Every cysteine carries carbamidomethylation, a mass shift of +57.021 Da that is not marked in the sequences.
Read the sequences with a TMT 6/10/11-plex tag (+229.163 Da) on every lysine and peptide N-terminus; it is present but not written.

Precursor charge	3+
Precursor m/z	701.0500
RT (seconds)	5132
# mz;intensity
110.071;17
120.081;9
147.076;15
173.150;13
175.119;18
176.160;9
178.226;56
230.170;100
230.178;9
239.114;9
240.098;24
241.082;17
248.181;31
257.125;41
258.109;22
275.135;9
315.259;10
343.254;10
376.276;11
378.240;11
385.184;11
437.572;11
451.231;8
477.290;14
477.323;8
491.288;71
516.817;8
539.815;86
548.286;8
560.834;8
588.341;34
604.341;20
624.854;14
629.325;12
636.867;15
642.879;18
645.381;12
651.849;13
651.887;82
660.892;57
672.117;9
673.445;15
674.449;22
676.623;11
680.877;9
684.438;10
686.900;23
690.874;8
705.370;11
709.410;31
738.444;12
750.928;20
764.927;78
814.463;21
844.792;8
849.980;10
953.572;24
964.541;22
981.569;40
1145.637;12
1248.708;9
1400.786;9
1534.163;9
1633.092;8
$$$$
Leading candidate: LANRAPEPPPQQVAQQQ
Chance of being right: 99%
PTMs: only the fixed ones; Chemical formula: C88[13C]4H150N27[15N]O28; Theoretical neutral mass: 2100.1279 Da; Mass error: +0.1 ppm; Protein match: Chromodomain-helicase-DNA-binding protein 4 (Chd4, Q6PDQ2); Observed mass: 2100.128 Da
What each peak is:
| m/z | ion |
|---|---|
| 147.08 | y1+ |
| 275.14 | y2+ |
| 343.25 | b1+ |
| 684.44 | b4+ |
| 378.24 | b5++ |
| 981.57 | b7+ |
| 491.29 | b7++ |
| 539.82 | b8++ |
| 588.34 | b9++ |
| 636.87 | b10++ |
| 1400.79 | b11+ |
| 764.93 | b12++ |
| 814.46 | b13++ |
| 849.98 | b14++ |
| 257.13 | y2-H2O+ |
| 258.11 | y2-NH3+ |
| 385.18 | y3-H2O+ |
| 738.44 | b5-NH3+ |
| 964.54 | b7-NH3+ |
| 315.26 | a1+ |
| 953.57 | a7+ |
| 451.23 | int PPQQ |
| 548.29 | int PPPQQ |
| 230.17 | tag ion |

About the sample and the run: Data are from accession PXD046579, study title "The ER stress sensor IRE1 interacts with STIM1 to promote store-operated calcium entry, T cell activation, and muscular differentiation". Sample species: Mus musculus. Recorded for this sample: strain: mouse embryonic fibroblasts; material: cells; medium: 25 mM glucose medium; extract: Fe-NTA phosphopeptide enrichment; mixed genotypes: IRE1 knockout and IRE1 knockout with IRE1-HA re-expression. enzyme=trypsin. Peptides were fragmented with HCD and the spectra were recorded on Orbitrap Fusion Lumos.